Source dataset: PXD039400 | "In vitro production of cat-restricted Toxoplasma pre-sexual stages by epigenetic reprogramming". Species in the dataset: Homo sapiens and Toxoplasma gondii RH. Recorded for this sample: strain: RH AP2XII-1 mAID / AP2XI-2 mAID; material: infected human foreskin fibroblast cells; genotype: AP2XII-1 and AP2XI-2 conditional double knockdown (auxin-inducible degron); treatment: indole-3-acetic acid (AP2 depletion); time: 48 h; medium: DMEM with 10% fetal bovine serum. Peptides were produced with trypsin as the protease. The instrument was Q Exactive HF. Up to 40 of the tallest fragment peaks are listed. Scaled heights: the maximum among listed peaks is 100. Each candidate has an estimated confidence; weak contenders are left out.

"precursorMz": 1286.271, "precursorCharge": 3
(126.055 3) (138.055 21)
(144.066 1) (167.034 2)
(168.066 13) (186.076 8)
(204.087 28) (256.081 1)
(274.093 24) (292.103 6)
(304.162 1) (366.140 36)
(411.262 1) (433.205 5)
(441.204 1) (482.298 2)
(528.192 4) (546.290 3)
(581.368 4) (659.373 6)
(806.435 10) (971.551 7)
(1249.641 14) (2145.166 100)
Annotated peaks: 138.055 [oxonium HexNAc fragment] | 144.066 [oxonium HexNAc fragment] | 168.066 [oxonium HexNAc-2H2O] | 186.076 [oxonium HexNAc-H2O] | 204.087 [oxonium HexNAc] | 274.093 [oxonium NeuAc-H2O] | 292.103 [oxonium NeuAc] | 304.162 [y2] | 366.140 [oxonium HexHexNAc] | 411.262 [internal-PVTL] | 433.205 [y3] | 482.298 [internal-PVTLA] | 528.192 [oxonium Hex2HexNAc] | 546.290 [y4] | 581.368 [b6] | 659.373 [y5] | 806.435 [y6] | 971.551 [Y0²⁺] | 2145.166 [Y1]
Candidate: VPVTLALN[Glycan:HexNAc4Hex5NeuAc1]NTLFLIEER isolated at M+1
Match confidence: 90%
Formula: C162H267N27O79
Matched intensity: 93%
Measured neutral mass: 3855.791 Da (M+1 peak)